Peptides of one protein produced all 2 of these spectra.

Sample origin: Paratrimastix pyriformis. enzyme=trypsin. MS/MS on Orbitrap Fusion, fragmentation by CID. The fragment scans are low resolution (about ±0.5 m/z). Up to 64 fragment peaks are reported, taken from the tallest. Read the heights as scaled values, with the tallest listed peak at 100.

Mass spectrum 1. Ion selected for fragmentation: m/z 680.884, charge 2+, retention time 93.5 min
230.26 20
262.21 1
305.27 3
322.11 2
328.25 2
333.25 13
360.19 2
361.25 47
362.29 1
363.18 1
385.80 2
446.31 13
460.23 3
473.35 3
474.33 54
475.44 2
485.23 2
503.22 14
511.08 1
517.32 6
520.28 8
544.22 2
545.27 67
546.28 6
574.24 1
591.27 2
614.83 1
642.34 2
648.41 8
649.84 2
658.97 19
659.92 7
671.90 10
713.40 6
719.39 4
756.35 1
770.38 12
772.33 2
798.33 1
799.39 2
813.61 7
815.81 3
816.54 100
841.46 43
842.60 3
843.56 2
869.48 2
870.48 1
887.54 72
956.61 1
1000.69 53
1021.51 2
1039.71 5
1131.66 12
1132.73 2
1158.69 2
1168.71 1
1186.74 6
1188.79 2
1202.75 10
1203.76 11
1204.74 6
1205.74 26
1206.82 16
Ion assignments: 520.28 = y4 | 591.27 = y5 +A | 648.41 = y6 +G | 719.39 = y7 +A | 360.19 = y7(2+) | 816.54 = y8 +P | 887.54 = y9 +A | 1000.69 = y10 +I | 361.25 = b1 +(tmt)-M | 474.33 = b2 +I | 545.27 = b3 +A | 642.34 = b4 +P | 713.40 = b5 +A | 770.38 = b6 +G | 841.46 = b7 +A | 1039.71 = b9 +PT | 1186.74 = b10 +F | 305.27 = y2-17 | 503.22 = y4-17 | 799.39 = y8-17 | 869.48 = y9-18 | 1168.71 = b10-18 | 333.25 = a1 | 446.31 = a2 | 517.32 = a3 | 813.61 = a7 | 671.90 = parent-18(2+) | 362.29 = b1 M+1 | 475.44 = b2 M+1 | 546.28 = b3 M+1 | 842.60 = b7 M+1
Plausible peptides:
1. (tmt)-MIAPAGAPTFR | confident

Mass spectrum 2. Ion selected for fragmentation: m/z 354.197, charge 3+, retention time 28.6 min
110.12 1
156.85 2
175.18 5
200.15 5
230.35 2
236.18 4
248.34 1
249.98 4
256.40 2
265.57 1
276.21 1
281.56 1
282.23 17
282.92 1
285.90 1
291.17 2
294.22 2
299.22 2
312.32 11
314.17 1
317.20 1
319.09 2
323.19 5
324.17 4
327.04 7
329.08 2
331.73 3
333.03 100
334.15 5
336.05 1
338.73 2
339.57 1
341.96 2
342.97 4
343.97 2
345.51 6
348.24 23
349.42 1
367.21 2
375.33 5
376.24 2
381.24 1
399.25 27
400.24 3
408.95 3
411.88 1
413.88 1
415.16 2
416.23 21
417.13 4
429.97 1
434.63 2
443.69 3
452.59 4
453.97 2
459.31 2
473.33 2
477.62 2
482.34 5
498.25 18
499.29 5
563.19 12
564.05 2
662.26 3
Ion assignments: 175.18 = y1 +R | 312.32 = y2 +H | 399.25 = y3 +S | 498.25 = y4 +V | 416.23 = b2 +(tmt)-SV | 563.19 = b3 +M(ox) | 282.23 = b3(2+) | 662.26 = b4 +V | 331.73 = b4(2+) | 375.33 = b5(2+) +S | 443.69 = b6(2+) +H | 294.22 = y2-18 | 348.24 = parent-18(3+) | 400.24 = y3 M+1 | 417.13 = b2 M+1 | 499.29 = y4 M+1 | 564.05 = b3 M+1
Plausible peptides:
1. (tmt)-SVM(ox)VSHR | confident

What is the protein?
phosphopyruvate hydratase (PAPYR_1396, A0SNX4).

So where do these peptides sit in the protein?
MIAPAGAPTFR (168-178), SVMVSHR (370-376).

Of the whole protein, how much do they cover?
The covered part amounts to 18 of 440 residues (4%).